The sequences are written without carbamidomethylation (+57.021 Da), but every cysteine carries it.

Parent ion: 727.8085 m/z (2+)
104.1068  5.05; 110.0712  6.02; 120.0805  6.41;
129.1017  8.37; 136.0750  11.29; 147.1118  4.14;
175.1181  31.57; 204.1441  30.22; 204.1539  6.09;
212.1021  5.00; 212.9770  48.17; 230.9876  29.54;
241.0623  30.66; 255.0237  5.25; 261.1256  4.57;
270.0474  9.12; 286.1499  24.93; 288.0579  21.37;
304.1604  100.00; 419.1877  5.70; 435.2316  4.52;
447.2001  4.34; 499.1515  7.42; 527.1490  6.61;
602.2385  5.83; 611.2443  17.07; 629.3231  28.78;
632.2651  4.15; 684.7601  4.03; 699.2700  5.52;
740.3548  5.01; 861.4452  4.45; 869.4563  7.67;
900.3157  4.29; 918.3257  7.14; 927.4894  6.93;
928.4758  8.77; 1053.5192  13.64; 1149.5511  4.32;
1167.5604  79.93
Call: no reliable match
Measured neutral mass: 1453.602 Da

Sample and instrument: In terms of species, the sample is from Mus musculus. The sample: genotype: wild type; treatment: anti-DBT antibody pull-down. The peptides result from digestion with trypsin. Fragment spectra were generated by HCD and measured on Q Exactive.